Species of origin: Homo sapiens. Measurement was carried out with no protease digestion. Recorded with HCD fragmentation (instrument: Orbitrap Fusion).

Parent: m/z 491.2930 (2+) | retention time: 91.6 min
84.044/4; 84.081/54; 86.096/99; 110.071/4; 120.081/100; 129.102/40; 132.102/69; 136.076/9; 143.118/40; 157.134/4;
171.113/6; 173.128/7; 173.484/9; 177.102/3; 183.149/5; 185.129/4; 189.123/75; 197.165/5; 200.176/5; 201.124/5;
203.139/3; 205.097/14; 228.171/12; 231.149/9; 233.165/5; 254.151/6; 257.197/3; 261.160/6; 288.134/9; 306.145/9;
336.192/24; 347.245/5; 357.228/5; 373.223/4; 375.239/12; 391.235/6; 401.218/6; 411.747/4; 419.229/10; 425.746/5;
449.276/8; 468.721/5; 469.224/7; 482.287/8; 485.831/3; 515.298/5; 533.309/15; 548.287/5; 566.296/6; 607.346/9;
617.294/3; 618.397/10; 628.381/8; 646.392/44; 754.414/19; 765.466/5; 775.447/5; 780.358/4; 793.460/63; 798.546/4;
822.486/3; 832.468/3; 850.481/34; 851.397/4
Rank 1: KVFGTLFGL
Estimated confidence: very strong, 99%
Modifications: none | Mass error: +2.0 ppm | Matched intensity: 78% | Cleavages seen: 6 of 8 | Source protein: Acyl-coenzyme A diphosphatase FITM2 (FITM2, Q8N6M3) | Residues: 219-227 | Taxon: Homo sapiens | Stretches of unproven order: K1-V2, G4-T5
Peak identities: 132.102 y1, 189.123 y2, 336.192 y3, 449.276 y4, 607.346 y6, 754.414 y7, 228.171 b2, 375.239 b3, 533.309 b5, 646.392 b6, 793.460 b7, 850.481 b8, 425.746 b8²⁺, 171.113 y2-H2O, 357.228 b3-H2O, 515.298 b5-H2O, 628.381 b6-H2O, 775.447 b7-H2O, 832.468 b8-H2O, 200.176 a2, 347.245 a3, 618.397 a6, 765.466 a7, 822.486 a8, 482.287 prec-H2O²⁺, 177.102 internal-FG-CO, 205.097 internal-FG, 233.165 internal-LF-CO, 261.160 internal-LF, 288.134 internal-FGT-H2O, 306.145 internal-FGT, 419.229 internal-FGTL, 84.081 imm K-NH3, 86.096 imm L/I, 120.081 imm F